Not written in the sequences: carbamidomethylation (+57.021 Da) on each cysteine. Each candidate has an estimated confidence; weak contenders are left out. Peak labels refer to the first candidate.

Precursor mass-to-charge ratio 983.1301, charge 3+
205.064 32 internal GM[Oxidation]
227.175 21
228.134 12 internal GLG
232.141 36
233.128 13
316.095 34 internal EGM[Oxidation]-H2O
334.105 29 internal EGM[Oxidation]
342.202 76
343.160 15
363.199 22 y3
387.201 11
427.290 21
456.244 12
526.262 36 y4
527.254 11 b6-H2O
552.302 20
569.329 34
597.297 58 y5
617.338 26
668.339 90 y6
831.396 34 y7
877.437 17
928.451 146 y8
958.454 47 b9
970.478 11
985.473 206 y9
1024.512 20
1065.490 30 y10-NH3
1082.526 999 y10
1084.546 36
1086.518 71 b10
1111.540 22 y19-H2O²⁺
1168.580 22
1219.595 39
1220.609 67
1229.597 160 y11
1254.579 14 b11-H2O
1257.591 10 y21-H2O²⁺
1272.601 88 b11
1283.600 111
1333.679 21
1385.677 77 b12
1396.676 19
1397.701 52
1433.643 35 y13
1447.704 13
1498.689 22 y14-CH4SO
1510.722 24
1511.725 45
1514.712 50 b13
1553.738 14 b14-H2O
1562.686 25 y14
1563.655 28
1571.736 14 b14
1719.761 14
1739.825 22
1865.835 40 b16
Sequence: SGLGTEYLHQWIEGM[Oxidation]FPGPYAAYSTR
Assignment confidence: almost certain, 99%
Mods: oxidation on M15
Molecular formula: C135H191N33O40S
Intensity explained: 74%
Bonds covered: 15 of 25
Protein match: Uncharacterized protein (SMACR_00871, A0A8S9A7H8)
Protein's organism: Sordaria macrospora
Residues the ladder does not order: S1-H9, S24-R26

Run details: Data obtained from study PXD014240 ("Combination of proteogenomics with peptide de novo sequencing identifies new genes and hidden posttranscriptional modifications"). The origin of the sample is Sordaria macrospora. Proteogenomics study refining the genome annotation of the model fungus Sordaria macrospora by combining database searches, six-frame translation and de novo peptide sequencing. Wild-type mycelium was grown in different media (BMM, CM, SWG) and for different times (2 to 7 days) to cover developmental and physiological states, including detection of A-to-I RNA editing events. Recorded for this sample: strain: R19027 (wild type); genotype: wild type; genome: PRJNA391581; material: mycelium; time: 7 days; medium: BMM liquid medium; method: trypsin digestion, pH 8. The protease here was trypsin.